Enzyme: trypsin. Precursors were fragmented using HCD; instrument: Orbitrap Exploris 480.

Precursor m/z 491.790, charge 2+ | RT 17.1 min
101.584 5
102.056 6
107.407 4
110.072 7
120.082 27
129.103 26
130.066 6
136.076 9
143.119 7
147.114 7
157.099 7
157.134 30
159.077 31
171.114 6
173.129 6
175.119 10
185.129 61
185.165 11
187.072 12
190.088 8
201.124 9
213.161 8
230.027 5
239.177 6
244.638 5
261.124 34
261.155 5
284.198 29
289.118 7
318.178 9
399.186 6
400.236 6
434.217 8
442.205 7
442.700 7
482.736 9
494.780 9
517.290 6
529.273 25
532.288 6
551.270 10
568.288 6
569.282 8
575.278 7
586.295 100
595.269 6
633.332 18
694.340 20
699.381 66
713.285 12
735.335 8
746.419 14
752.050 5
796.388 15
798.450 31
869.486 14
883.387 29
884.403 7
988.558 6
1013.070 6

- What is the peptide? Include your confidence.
  LAVLGPNGGGK
How sure: 99%

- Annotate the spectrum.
  129.103 y1-H2O, 143.119 AV-CO internal, 147.114 y1, 157.134 a2, 171.114 AV internal, 185.129 b2, 185.165 VL-CO internal, 213.161 VL internal, 261.155 y3, 284.198 b3, 318.178 y4, 529.273 y6, 586.295 y7, 699.381 y8, 798.450 y9, 869.486 y10